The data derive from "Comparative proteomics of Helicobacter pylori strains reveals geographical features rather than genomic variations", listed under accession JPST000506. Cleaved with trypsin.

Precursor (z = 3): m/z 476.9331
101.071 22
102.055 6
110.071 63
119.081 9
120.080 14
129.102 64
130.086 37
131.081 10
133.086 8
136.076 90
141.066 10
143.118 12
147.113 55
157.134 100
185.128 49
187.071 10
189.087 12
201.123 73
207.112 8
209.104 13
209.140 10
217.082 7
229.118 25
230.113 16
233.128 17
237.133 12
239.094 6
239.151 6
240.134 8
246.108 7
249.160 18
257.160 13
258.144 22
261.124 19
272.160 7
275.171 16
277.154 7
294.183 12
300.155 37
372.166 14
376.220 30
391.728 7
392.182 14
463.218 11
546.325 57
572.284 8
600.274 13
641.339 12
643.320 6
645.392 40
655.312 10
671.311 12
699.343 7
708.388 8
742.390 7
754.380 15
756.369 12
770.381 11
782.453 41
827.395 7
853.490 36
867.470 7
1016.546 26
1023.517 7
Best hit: IADIYAHVGITQK
Confidence in the match: 0.99
PTMs: none | Monoisotopic mass: 1427.7773 Da | Precursor error: +0.1 ppm | Explained intensity: 77% | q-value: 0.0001 | Protein: Phosphopentomutase (deoB, P56195) | Position in protein: 260-272
Fragment matches: 147.113 = y1 +K, 275.171 = y2 +Q, 376.220 = y3 +T, 546.325 = y5 +GI, 645.392 = y6 +V, 782.453 = y7 +H, 391.728 = y7 2+, 853.490 = y8 +A, 1016.546 = y9 +Y, 185.128 = b2 +IA, 300.155 = b3 +D, 129.102 = y1-H2O, 130.086 = y1-NH3, 257.160 = y2-H2O, 258.144 = y2-NH3, 157.134 = a2, 272.160 = a3, 187.071 = int(AD), 201.123 = int(DI-CO), 209.104 = int(AH), 209.140 = int(HV-CO), 229.118 = int(DI), 230.113 = int(TQ), 237.133 = int(HV), 249.160 = int(IY-CO), 277.154 = int(IY), 372.166 = int(YAH), 392.182 = int(DIY), 463.218 = int(ADIY), 101.071 = imm Q, 110.071 = imm H, 136.076 = imm Y